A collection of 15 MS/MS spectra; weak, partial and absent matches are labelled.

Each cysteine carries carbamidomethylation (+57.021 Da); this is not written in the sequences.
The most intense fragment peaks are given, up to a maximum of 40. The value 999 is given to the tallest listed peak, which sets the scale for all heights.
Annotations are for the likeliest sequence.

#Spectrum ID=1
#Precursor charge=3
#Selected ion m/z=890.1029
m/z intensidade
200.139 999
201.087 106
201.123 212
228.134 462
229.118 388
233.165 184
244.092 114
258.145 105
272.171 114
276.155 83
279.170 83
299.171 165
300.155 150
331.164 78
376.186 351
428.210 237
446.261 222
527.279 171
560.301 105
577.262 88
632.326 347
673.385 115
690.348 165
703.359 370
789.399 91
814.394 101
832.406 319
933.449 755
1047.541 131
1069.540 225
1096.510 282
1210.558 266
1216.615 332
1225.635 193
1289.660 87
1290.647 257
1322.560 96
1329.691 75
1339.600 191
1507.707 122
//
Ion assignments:
276.155,y2+ +EK
446.261,y4+ +GI
632.326,y6+ +GE
703.359,y7+ +A
832.406,y8+ +E
933.449,y9+ +T
1096.510,y10+ +Y
1210.558,y11+ +N
1339.600,y12+ +E
228.134,b2+ +NI
299.171,b3+ +A
428.210,b4+ +E
527.279,b5+ +V
1069.540,b10+
1216.615,b11+ +F
1329.691,b12+ +I
258.145,y2-H2O+
814.394,y8-H2O+
1322.560,y12-NH3+
200.139,a2+
201.087,internal AE
201.123,internal EV-CO
229.118,internal EV
244.092,internal EN
300.155,internal AEV
Putative peptide: NIAEVLKDEGFIENYTEAGEGIEK
Certainty: secure
Chemical formula: C117H182N28O43 | Calculated monoisotopic mass: 2667.2916 Da | Precursor error: -1.8 ppm | From protein: Small ribosomal subunit protein uS8 (rpsH, B1XJS6) | Neutral mass: 2667.287 Da

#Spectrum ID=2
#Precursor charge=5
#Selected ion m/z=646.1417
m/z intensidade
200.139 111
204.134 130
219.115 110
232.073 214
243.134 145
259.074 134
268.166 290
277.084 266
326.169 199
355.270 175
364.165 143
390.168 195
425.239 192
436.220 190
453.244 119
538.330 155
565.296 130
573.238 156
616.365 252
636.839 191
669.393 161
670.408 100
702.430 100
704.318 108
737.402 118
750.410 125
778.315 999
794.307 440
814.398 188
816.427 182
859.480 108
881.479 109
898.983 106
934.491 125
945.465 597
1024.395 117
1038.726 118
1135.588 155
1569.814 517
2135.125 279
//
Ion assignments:
204.134,y2+ +GK
616.365,y6+
859.480,y8+ +DK
1135.588,y10+ +EF
1569.814,y14+
898.983,y16++ +NI
934.491,y17++ +A
2135.125,y20+ +PGL
355.270,b3+ +KLI
669.393,b6+ +EAN
816.427,b7+ +M[Oxidation]
945.465,b8+ +E
538.330,b5-NH3+
268.166,internal PGL
453.244,internal PGLAN
Putative peptide: KLIEANM[Oxidation]EFPGLANIPSHLEFDKPTLTGK
Certainty: probable
Chemical formula: C146H232N36O44S | Calculated monoisotopic mass: 3225.6744 Da | Precursor error: -0.7 ppm | From protein: Small ribosomal subunit protein uS4 (rpsD, B1XI84) | Neutral mass: 3225.672 Da

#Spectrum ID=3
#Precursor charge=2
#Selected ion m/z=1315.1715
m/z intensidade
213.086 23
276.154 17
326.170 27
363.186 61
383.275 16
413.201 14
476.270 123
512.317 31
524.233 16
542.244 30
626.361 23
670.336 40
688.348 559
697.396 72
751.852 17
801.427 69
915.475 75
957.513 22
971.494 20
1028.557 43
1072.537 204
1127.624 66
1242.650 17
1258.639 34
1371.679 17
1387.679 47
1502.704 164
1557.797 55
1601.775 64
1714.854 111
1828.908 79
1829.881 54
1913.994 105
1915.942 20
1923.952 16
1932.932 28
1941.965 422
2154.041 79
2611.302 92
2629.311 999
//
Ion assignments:
276.154,y2+ +EK
363.186,y3+ +S
476.270,y4+ +L
688.348,y6+ +PD
801.427,y7+ +I
915.475,y8+ +N
1028.557,y9+ +L
1127.624,y10+ +V
1242.650,y11+ +D
1557.797,y14+ +SVE
1932.932,y17+ +PYD
383.275,b3+ +RII
512.317,b4+ +E
626.361,b5+ +N
697.396,b6+ +A
957.513,b8+ +PY
1072.537,b9+ +D
1258.639,b11+ +SV
1387.679,b12+ +E
1502.704,b13+ +D
751.852,b13++
1601.775,b14+ +V
1714.854,b15+ +L
1828.908,b16+ +N
971.494,b17++ +I
670.336,y6-H2O+
2629.311,p+
213.086,internal PD
326.170,internal IPD
413.201,internal PDLS
542.244,internal PDLSE
Putative peptide: RIIENAPYDSVEDVLNIPDLSEK
Certainty: secure
Chemical formula: C115H185N29O41 | Calculated monoisotopic mass: 2628.3283 Da | Precursor error: +0.1 ppm | From protein: Photosystem II extrinsic protein U (psbU, P74765) | Neutral mass: 2628.328 Da

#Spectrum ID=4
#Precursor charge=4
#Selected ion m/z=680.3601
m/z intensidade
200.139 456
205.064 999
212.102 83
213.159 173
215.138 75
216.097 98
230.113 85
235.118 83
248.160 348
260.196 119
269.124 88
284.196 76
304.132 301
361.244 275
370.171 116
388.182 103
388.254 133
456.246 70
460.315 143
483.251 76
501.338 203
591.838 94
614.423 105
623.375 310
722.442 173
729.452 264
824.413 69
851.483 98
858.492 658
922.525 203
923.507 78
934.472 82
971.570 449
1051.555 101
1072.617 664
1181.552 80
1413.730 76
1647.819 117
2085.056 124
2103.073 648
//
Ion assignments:
248.160,y2+ +TK
361.244,y3+ +L
460.315,y4+ +V
623.375,y5+ +Y
722.442,y6+ +V
851.483,y7+ +E
922.525,y8+ +A
1051.555,y9+ +E
1413.730,y12+ +TNF
1647.819,y14+ +PH
824.413,y14++
2103.073,y19+
205.064,b2+ +GM[Oxidation]
304.132,b3+ +V
934.472,b18++
2085.056,y19-H2O+
200.139,internal AK
213.159,internal VL
215.138,internal IT
216.097,internal TN
235.118,internal PH
284.196,internal VLA
456.246,internal PGSIT
Putative peptide: GM[Oxidation]VLAKPGSITPHTNFEAEVYVLTK
Certainty: secure
Chemical formula: C123H196N30O37S | Calculated monoisotopic mass: 2717.4098 Da | Precursor error: +0.5 ppm | From protein: Elongation factor Tu (tuf, B1XI63) | Neutral mass: 2717.411 Da

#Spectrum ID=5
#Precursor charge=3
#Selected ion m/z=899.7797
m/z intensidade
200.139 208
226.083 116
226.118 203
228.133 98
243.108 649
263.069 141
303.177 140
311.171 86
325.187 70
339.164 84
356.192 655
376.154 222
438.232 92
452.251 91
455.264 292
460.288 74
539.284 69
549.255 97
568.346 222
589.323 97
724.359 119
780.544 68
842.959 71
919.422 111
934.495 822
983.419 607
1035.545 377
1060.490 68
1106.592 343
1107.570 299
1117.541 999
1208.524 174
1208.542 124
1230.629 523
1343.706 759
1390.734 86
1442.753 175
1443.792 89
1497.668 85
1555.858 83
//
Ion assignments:
452.251,y4+
539.284,y5+ +S
724.359,y7+ +NA
934.495,y9+ +PI
1035.545,y10+ +T
1106.592,y11+ +A
1390.734,y14+ +GNL
263.069,b2+ +M[Oxidation]D
376.154,b3+ +I
983.419,b9+
1208.542,b11+ +PQ
919.422,b9-CH4SO+
325.187,internal PQV
356.192,internal GNLA
Putative peptide: M[Oxidation]DIIQHGGDPQVGNLATPINASAFSK
Certainty: probable
Chemical formula: C116H185N33O39S | Calculated monoisotopic mass: 2696.3228 Da | Precursor error: -2.1 ppm | From protein: Photosystem I reaction center subunit XI (psaL, Q54753) | Neutral mass: 2696.317 Da

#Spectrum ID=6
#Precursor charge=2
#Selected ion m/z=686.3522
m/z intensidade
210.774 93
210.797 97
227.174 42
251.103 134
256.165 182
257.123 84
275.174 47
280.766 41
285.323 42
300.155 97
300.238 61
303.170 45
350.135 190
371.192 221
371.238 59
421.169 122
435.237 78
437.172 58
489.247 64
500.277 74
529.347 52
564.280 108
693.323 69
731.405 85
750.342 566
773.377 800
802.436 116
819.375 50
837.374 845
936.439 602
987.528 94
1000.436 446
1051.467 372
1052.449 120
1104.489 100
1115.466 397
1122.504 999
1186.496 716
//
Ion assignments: none made
Putative peptide: no confident match
Neutral mass: 1370.690 Da

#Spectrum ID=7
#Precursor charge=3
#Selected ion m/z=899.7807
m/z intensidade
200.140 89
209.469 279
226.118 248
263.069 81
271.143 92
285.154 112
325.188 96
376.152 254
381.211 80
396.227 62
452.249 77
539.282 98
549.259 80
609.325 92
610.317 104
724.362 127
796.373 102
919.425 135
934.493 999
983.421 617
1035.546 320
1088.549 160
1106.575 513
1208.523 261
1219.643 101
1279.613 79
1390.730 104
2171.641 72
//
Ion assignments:
381.211,y3+ +FSK
452.249,y4+ +A
539.282,y5+ +S
610.317,y6+ +A
724.362,y7+ +N
934.493,y9+ +PI
1035.546,y10+ +T
1106.575,y11+ +A
1390.730,y14+ +GNL
263.069,b2+ +M[Oxidation]D
376.152,b3+ +I
983.421,b9+
1208.523,b11+ +PQ
796.373,b15++
919.425,b9-CH4SO+
226.118,internal PQ
285.154,internal QVG
325.188,internal PQV
Putative peptide: M[Oxidation]DIIQHGGDPQVGNLATPINASAFSK
Certainty: secure
Chemical formula: C116H185N33O39S | Calculated monoisotopic mass: 2696.3228 Da | Precursor error: -0.9 ppm | From protein: Photosystem I reaction center subunit XI (psaL, Q54753) | Neutral mass: 2696.320 Da

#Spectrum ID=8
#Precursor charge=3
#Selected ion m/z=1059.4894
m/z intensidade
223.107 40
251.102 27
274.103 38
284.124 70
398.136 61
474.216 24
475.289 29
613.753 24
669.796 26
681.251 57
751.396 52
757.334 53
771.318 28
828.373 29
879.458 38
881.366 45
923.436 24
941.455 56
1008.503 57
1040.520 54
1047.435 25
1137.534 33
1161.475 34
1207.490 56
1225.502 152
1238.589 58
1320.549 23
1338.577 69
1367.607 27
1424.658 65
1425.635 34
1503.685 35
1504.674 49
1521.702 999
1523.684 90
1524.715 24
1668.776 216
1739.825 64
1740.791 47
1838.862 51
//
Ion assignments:
475.289,y4+
751.396,y6+ +FE
879.458,y7+ +Q
1008.503,y8+ +E
1137.534,y9+ +E
1238.589,y10+ +T
1367.607,y11+ +E
1424.658,y12+ +G
1521.702,y13+ +P
1668.776,y14+ +F
1739.825,y15+ +A
1838.862,y16+ +V
251.102,b2+ +SY
398.136,b3+ +M[Oxidation]
681.251,b6+ +PDA
881.366,b8+ +SI
1225.502,b12+
1338.577,b13+ +I
1503.685,y13-H2O+
1504.674,y13-NH3+
1207.490,b12-H2O+
223.107,a2+
274.103,internal DAS
284.124,internal PDA
Putative peptide: SYM[Oxidation]PDASISADAIVAFPGETEEQFENTLK
Certainty: secure
Chemical formula: C139H210N32O51S | Calculated monoisotopic mass: 3175.4543 Da | Precursor error: -2.5 ppm | From protein: tRNA-2-methylthio-N(6)-dimethylallyladenosine synthase (miaB, B1XQK7) | Neutral mass: 3175.446 Da

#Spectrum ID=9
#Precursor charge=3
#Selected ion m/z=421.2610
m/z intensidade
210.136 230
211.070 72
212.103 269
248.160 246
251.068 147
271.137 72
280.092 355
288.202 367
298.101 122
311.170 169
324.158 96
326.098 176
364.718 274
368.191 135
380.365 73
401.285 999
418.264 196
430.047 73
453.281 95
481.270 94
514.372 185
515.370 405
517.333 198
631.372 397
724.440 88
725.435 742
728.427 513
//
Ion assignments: none made
Putative peptide: no peptide assigned
Neutral mass: 1260.761 Da

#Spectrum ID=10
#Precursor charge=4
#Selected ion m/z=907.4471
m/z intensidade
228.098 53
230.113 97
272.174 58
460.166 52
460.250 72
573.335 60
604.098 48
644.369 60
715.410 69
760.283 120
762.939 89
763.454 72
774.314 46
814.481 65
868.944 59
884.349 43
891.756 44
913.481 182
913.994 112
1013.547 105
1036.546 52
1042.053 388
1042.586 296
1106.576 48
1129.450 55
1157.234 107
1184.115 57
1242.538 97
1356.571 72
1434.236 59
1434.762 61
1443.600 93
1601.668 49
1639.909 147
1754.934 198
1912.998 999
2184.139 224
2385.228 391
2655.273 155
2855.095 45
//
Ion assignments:
272.174,y2+ +PR
460.250,y4+ +ST
573.335,y5+ +L
644.369,y6+ +A
715.410,y7+ +A
814.481,y8+ +V
1042.586,y10+ +VE
762.939,y14++
1639.909,y15+ +D
1754.934,y16+ +D
913.481,y17++ +A
1912.998,y18+ +S
1013.547,y19++ +L
1042.053,y20++ +G
2184.139,y21+ +T
2385.228,y24+ +GGS
1434.236,y29++
230.113,b3+ +SAA
460.166,b5+ +DD
760.283,b7+ +YH
1129.450,b11+
1242.538,b12+ +L
1356.571,b14+ +GG
1443.600,b15+ +S
1601.668,b17+ +TG
1184.115,y24-H2O++
Putative peptide: SAADDYHPGQSLGGSTGLSADDQVVRVEVAALSTPR
Certainty: secure
Chemical formula: C152H244N46O57 | Calculated monoisotopic mass: 3625.7608 Da | Precursor error: -0.4 ppm | From protein: Phycobilisome 32.3 kDa linker polypeptide, phycocyanin-associated, rod (cpcC, Q05237) | Neutral mass: 3625.759 Da

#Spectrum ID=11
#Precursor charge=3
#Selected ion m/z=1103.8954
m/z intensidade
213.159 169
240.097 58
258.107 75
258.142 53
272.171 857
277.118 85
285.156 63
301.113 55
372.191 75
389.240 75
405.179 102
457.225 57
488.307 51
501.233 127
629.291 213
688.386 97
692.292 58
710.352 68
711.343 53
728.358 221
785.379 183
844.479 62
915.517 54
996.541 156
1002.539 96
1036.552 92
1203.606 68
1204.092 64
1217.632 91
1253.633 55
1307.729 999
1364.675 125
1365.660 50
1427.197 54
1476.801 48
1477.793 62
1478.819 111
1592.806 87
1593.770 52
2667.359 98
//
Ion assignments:
389.240,y3+ +IEK
488.307,y4+ +V
688.386,y6+ +AE
844.479,y8+ +GV
915.517,y9+ +A
1002.539,y10+ +S
1217.632,y12+ +SQ
1477.793,y14+ +IF
1592.806,y15+ +D
1203.606,y23++
213.159,b2+ +IV
457.225,b4+ +ED
258.142,y2-H2O+
Putative peptide: IVEDGQYVEAGTEVVKDIFSQSAGVAEVIEK
Certainty: probable
Chemical formula: C146H233N35O52 | Calculated monoisotopic mass: 3308.6664 Da | Precursor error: -0.6 ppm | From protein: DNA-directed RNA polymerase subunit beta' (rpoC2, B1XHW1) | Neutral mass: 3308.664 Da

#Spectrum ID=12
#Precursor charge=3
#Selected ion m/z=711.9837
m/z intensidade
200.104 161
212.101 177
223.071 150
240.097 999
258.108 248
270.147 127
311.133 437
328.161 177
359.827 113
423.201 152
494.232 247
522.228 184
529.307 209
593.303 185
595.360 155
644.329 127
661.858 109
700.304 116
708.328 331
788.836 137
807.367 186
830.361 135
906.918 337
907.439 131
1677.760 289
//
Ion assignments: none made
Putative peptide: none found
Neutral mass: 2132.929 Da

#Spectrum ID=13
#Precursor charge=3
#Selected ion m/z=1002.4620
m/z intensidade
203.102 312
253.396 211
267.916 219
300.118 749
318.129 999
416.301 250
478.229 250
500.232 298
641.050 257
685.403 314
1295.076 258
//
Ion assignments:
416.301,y3+ +RIK
685.403,y6+ +PGD
1295.076,y25++
203.102,b2+ +TT
318.129,b3+ +D
300.118,b3-H2O+
500.232,b5-H2O+
Putative peptide: TTDVTGTISAFTADDGSSAEM[Oxidation]VM[Oxidation]PGDRIK
Certainty: uncertain
Neutral mass: 3004.364 Da

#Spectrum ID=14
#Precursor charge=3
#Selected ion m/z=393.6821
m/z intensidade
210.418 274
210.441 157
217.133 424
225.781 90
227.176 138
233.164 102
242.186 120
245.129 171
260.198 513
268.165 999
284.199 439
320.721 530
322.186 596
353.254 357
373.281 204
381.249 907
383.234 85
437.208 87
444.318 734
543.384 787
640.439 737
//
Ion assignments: none made
Putative peptide: unassigned
Neutral mass: 1178.024 Da

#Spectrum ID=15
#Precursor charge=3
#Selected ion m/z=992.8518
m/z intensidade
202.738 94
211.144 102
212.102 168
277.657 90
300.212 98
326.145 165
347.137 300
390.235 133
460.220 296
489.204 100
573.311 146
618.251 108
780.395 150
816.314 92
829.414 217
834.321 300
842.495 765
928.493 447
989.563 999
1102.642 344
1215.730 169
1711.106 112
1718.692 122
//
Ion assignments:
390.235,y4+
842.495,y8+
989.563,y9+ +F
1102.642,y10+ +I
1215.730,y11+ +L
347.137,b3+ +M[Oxidation]AQ
460.220,b4+ +I
573.311,b5+ +L
829.414,b7+ +QQ
928.493,b8+ +V
211.144,internal PI
212.102,internal PN
326.145,internal PNN
489.204,internal PNNY
618.251,internal PNNYE
Putative peptide: M[Oxidation]AQILQQVPNNYETDLIFPIIETAAK
Certainty: probable
Chemical formula: C134H214N32O42S | Calculated monoisotopic mass: 2975.5314 Da | Precursor error: +0.7 ppm | From protein: Alanine--tRNA ligase (alaS, B1XP68) | Neutral mass: 2975.534 Da

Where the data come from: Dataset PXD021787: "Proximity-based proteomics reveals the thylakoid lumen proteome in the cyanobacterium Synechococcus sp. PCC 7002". The study covers Synechococcus sp. and Picosynechococcus sp. PCC 7002. APEX2 proximity labelling was used to map the thylakoid lumen proteome of the cyanobacterium Synechococcus sp. PCC 7002. Biotinylated proteins from cells expressing lumen-targeted PsbU-APEX2 were compared with those from cells expressing cytoplasmic GFP-APEX2 (two independent samples each) by label-free proteomics. Enzyme: trypsin. For these measurements the instrument was Q Exactive HF-X. Multiply charged fragments may be listed at their singly charged m/z, since the data were charge-deconvoluted.